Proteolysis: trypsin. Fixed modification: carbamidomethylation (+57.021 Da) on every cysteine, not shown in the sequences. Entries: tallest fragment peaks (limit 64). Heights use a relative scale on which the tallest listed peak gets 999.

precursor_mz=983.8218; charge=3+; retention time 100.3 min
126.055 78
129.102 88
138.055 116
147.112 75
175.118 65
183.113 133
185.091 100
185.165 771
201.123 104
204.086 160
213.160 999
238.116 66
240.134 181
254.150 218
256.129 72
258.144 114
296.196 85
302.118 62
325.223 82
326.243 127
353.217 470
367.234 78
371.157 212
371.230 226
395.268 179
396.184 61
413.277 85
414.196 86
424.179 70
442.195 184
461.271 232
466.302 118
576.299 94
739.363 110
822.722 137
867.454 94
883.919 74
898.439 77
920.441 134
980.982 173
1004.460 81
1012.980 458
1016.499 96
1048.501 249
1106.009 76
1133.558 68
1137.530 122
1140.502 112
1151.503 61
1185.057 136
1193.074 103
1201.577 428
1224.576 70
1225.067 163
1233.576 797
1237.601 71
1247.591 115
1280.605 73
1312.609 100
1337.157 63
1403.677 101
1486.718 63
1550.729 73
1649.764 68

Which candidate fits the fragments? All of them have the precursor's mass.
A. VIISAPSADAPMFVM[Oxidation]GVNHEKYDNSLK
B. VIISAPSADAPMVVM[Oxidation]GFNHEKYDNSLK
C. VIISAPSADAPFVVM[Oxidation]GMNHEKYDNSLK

The answer is A. The counts of b and y ions that match are 18 for A, 16 for B and 16 for C.

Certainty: 0.95
Ions assigned:
- b2, 213.16
- y22(2+), 1233.58
- a2, 185.17
- y17(2+), 1012.98
- y22-CH4SO(2+), 1201.58
- y18(2+), 1048.50
- y4, 461.27
- internal PSAD, 371.16
- internal PSADA, 442.20
- internal EK-H2O, 240.13
- b4-H2O, 395.27
- y17-CH4SO(2+), 980.98
- y22-NH3(2+), 1225.07
- y21(2+), 1185.06
- internal IS-H2O, 183.11
- b3, 326.24
- b5-H2O, 466.30
- y10, 1247.59
- internal EK, 258.14
- y6, 739.36
- internal IS, 201.12
- y12, 1403.68
- y24(2+), 1312.61
- internal PS, 185.09
- y18-CH4SO(2+), 1016.50
- y5, 576.30
- y7, 867.45
- y1-H2O, 129.10
- b4, 413.28
- y17-NH3(2+), 1004.46
- y19(2+), 1106.01
- y1, 147.11
- y13, 1550.73
- y24-CH4SO(2+), 1280.61
- internal SAP, 256.13
- y22-H2O(2+), 1224.58
- y9, 1133.56
- internal SAP-H2O, 238.12
- y13-CH4SO, 1486.72